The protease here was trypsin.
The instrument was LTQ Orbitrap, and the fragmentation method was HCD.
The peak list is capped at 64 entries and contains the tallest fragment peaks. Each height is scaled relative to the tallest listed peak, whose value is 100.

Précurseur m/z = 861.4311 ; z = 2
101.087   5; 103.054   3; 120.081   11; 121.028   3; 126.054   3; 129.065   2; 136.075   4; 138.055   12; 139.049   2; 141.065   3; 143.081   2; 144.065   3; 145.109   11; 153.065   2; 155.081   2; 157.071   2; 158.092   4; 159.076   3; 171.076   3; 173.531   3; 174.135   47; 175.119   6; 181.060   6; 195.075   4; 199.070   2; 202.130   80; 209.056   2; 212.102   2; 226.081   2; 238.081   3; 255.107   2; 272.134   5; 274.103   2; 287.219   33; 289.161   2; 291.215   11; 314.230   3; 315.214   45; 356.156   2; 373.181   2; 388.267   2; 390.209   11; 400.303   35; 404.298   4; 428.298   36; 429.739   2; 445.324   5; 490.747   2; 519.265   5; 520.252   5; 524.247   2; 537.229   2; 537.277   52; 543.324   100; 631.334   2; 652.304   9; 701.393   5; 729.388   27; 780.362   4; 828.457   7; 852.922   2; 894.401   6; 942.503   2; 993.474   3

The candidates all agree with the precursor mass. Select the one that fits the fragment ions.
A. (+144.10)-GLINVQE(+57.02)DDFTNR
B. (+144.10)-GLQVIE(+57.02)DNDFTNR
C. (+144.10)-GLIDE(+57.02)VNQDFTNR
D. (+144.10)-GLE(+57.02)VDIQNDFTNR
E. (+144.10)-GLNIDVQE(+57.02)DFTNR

(+144.10)-GLIDE(+57.02)VNQDFTNR, choice C. Counting the matched b and y ions gives 8 for A, 7 for B, 15 for C, 9 for D and 7 for E.

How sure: fairly confident, 90%
Marked peaks: [(175.12, "y1"), (289.16, "y2"), (390.21, "y3"), (537.28, "y4"), (652.30, "y5"), (780.36, "y6"), (894.40, "y7"), (993.47, "y8"), (202.13, "b1"), (315.21, "b2"), (428.30, "b3"), (543.32, "b4"), (729.39, "b5"), (828.46, "b6"), (942.50, "b7"), (158.09, "y1-NH3"), (272.13, "y2-NH3"), (373.18, "y3-NH3"), (519.27, "y4-H2O"), (520.25, "y4-NH3"), (174.14, "a1"), (287.22, "a2"), (400.30, "a3"), (701.39, "a5"), (852.92, "parent-NH3(2+)"), (120.08, "imm. F"), (145.11, "intact tag")]